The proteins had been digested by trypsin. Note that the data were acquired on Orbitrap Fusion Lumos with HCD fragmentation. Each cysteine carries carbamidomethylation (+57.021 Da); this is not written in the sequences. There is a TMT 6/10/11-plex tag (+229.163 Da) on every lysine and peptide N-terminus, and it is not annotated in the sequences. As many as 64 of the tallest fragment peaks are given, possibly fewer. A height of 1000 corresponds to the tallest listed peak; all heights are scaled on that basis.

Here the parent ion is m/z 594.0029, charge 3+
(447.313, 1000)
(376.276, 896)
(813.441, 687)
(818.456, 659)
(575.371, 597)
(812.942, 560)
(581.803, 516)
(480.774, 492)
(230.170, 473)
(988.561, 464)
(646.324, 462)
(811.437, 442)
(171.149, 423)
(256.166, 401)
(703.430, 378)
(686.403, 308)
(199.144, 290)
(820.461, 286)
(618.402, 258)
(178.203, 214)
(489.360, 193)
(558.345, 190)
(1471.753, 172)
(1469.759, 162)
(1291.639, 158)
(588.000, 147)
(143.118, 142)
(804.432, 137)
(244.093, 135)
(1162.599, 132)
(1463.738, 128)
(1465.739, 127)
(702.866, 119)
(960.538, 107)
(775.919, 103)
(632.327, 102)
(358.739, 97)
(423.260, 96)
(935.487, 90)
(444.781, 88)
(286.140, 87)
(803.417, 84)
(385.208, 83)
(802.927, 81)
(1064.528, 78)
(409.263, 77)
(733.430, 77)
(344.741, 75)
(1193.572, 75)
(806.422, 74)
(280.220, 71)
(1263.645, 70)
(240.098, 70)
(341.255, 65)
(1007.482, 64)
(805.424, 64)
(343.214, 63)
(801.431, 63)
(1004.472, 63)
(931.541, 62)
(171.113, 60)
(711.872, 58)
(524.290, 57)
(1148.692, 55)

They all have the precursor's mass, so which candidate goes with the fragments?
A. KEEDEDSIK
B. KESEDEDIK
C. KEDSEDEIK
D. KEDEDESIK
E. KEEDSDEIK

E. The number of matched b and y ions is 13 for A, 10 for B, 13 for C, 11 for D and 18 for E.

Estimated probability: 0.99
Assigned peaks: intact tag at 230.170, b2²⁺ at 358.739, y1 at 376.276, b3²⁺ at 423.260, b4²⁺ at 480.774, y2 at 489.360, b5²⁺ at 524.290, b6²⁺ at 581.803, prec-H2O³⁺ at 588.000, y3 at 618.402, b7²⁺ at 646.324, b8²⁺ at 702.866, y4 at 733.430, y5 at 820.461, y6 at 935.487, b4 at 960.538, y7 at 1064.528, b6 at 1162.599, y8 at 1193.572, a7 at 1263.645, b7 at 1291.639